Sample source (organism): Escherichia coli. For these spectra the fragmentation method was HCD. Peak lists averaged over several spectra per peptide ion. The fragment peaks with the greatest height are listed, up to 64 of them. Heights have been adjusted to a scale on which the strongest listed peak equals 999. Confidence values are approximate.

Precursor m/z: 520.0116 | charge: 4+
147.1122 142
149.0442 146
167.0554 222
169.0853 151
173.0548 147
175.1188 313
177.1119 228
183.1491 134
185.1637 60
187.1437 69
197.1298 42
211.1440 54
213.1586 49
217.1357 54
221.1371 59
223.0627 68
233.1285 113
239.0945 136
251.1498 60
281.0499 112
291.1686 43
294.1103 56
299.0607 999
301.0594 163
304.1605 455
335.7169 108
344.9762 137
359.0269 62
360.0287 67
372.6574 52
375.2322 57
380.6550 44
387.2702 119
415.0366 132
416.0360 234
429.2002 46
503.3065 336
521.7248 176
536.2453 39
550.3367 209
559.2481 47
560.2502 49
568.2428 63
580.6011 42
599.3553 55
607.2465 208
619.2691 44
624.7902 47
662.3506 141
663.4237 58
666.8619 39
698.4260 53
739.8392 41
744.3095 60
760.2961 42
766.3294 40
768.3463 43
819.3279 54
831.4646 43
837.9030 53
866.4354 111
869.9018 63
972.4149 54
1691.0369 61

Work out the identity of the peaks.
304.1605 -> y2, 175.1188 -> y1, 607.2465 -> y5, 183.1491 -> a2, 869.9018 -> y14²⁺, 744.3095 -> y6, 599.3553 -> b5, 972.4149 -> y8, 211.1440 -> b2, 837.9030 -> y14-CH4SO²⁺, 698.4260 -> b6, 372.6574 -> y6²⁺, 560.2502 -> y9²⁺, 429.2002 -> y7²⁺, 739.8392 -> y12²⁺

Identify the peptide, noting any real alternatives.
{"LPKPYVM(+15.99)LFDLHGMDER": "near certain"}

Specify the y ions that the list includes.
y1, y2, y5, y6, y7, y8, y9, y12 and y14.

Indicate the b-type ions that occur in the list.
b2, b5 and b6.

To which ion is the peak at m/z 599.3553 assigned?
It is b5 at m/z 599.3553: the first 5 residues (LPKPY), charge 1+.